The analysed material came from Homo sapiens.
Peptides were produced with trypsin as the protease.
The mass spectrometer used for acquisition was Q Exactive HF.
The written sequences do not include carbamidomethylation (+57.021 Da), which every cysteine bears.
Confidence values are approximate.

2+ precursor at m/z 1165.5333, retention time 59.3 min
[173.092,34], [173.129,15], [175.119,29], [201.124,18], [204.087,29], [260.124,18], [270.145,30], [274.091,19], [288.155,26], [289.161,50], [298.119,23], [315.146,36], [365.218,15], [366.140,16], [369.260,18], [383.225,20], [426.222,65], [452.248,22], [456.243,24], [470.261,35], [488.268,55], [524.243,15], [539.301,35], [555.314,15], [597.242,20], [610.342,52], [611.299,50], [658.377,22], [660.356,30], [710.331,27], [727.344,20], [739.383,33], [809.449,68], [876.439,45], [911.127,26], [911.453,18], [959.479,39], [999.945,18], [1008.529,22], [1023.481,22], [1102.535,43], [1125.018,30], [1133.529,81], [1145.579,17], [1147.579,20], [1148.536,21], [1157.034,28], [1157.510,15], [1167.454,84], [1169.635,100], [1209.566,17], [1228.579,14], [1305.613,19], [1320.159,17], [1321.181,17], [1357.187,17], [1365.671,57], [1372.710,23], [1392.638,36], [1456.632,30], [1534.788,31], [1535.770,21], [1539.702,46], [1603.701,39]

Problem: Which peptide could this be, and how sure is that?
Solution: WQQGNIFSCSVM[Oxidation]HEALHNR [99%]

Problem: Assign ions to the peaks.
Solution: 175.119: y1, 289.161: y2, 298.119: b2-NH3, 315.146: b2, 426.222: y3, 539.301: y4, 597.242: b5-NH3, 610.342: y5, 710.331: b6-NH3, 727.344: b6, 739.383: y6, 876.439: y7, 959.479: y8-CH4SO, 999.945: y17-NH3^2+, 1023.481: y8, 1133.529: precursor-CH4SO^2+, 1145.579: y10-CH4SO, 1157.034: precursor-NH3^2+, 1209.566: y10, 1305.613: y11-CH4SO, 1392.638: y12-CH4SO, 1456.632: y12, 1539.702: y13-CH4SO, 1603.701: y13

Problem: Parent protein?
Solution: Immunoglobulin heavy constant gamma 3 (IGHG3, P01860), residues 347 to 365.

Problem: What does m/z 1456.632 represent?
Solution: The peak at m/z 1456.632 is y12: the last 12 residues (SCSVMHEALHNR), charge 1+.

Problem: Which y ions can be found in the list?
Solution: y1, y2, y3, y4, y5, y6, y7, y8, y10, y12 and y13.